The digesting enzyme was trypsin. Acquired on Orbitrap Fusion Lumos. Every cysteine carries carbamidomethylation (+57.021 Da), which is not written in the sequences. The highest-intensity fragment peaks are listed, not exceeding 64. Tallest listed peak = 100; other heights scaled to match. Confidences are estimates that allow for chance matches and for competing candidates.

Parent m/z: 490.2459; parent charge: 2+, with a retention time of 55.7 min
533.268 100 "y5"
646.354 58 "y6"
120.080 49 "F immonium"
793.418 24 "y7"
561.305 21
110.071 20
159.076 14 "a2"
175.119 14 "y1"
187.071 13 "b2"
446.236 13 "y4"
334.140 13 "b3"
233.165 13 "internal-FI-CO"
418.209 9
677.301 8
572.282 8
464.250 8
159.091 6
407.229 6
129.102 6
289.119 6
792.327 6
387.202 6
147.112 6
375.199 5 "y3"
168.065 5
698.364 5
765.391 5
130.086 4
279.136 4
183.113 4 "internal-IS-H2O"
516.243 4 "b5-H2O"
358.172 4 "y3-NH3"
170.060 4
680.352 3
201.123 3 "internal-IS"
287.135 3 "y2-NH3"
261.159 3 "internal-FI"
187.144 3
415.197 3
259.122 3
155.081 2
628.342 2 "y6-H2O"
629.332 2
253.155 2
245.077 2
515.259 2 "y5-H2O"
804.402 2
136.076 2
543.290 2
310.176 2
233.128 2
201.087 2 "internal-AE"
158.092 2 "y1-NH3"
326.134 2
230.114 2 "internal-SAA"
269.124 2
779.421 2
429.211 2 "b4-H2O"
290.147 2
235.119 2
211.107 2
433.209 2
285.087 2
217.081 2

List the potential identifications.
DAFISAAER (almost certain)

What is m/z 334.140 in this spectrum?
At m/z 334.140: b3, corresponding to the first 3 residues (DAF), charge 1+.

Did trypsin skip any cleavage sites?
No.